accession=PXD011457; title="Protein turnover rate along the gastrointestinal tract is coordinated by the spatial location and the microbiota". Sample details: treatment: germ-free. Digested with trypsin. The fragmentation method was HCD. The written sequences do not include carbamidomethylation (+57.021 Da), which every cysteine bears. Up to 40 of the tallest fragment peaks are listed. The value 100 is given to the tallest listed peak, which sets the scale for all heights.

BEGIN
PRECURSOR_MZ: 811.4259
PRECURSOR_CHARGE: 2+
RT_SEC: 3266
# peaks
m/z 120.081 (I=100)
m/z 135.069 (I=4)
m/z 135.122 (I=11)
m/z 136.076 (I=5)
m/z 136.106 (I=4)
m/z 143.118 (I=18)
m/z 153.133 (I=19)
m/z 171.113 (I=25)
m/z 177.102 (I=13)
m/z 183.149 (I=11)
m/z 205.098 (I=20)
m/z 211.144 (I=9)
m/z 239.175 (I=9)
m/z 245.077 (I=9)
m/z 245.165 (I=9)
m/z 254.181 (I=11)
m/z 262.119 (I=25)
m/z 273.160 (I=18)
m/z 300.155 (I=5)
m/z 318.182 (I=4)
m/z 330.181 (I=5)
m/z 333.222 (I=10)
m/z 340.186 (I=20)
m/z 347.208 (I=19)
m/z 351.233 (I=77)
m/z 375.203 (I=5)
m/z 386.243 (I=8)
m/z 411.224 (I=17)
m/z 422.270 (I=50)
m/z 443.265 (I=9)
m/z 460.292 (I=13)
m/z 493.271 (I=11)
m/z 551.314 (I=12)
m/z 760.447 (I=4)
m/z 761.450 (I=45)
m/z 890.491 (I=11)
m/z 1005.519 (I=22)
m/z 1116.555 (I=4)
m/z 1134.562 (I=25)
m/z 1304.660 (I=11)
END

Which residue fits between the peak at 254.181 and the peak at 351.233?
The gap equals 97.052 and corresponds to proline (P), which has a residue mass of 97.053.

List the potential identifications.
LGFGLEDEPLEAPTK(+6.02)
Posterior probability: 0.99

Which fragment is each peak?
120.081: imm F | 135.122: y1-18 | 136.106: y1-17 | 143.118: a2 | 153.133: y1 | 171.113: b2 | 177.102: int. GF-28 | 183.149: int. PL-28 | 205.098: int. GF | 211.144: int. PL | 245.077: int. ED | 254.181: y2 | 262.119: int. GFG | 300.155: int. GLE | 318.182: b3 | 333.222: y3-18 | 340.186: int. EPL | 347.208: a4 | 351.233: y3 | 375.203: b4 | 411.224: int. PLEA | 422.270: y4 | 551.314: y5 | 761.450: y7 | 890.491: y8 | 1005.519: y9 | 1116.555: y10-18 | 1134.562: y10 | 1304.660: y12

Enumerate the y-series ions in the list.
y1, y2, y3, y4, y5, y7, y8, y9, y10 and y12.

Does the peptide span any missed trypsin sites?
No missed sites.

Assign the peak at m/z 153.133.
At m/z 153.133: y1, corresponding to the last residue (K), charge 1+.